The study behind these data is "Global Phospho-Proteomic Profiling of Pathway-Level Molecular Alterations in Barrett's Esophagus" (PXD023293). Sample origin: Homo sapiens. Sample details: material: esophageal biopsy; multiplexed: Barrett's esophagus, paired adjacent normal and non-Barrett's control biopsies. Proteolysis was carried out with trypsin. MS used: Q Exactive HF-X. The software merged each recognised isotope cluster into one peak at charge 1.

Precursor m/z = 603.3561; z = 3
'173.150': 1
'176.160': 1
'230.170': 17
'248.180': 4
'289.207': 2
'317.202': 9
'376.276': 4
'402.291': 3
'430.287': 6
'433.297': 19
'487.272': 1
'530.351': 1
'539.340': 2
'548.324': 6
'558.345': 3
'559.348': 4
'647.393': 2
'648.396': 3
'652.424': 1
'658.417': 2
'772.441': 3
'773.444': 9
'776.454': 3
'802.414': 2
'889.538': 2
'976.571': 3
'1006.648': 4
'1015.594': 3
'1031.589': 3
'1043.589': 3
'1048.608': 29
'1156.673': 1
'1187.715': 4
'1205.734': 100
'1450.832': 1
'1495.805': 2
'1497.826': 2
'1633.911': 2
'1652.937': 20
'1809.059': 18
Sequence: (+229.16)-QETVDC(+57.02)LK(+229.16)K(+229.16) (fairly high, 90%)
PTMs: a TMT 6/10/11-plex tag on the N-terminus, carbamidomethylation on C6, a TMT 6/10/11-plex tag on K8 and a TMT 6/10/11-plex tag on K9 | Formula: C70[13C]12H141N16[15N]3O23S | Calculated mass: 1807.0482 Da | Precursor mass error: -1.0 ppm | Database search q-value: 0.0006 | Order taken from the database: T3-D5, C6-K8
Fragment ions: {"230.170": "whole tag", "376.276": "y1", "487.272": "b2", "802.414": "b5", "1006.648": "y4", "1450.832": "y8"}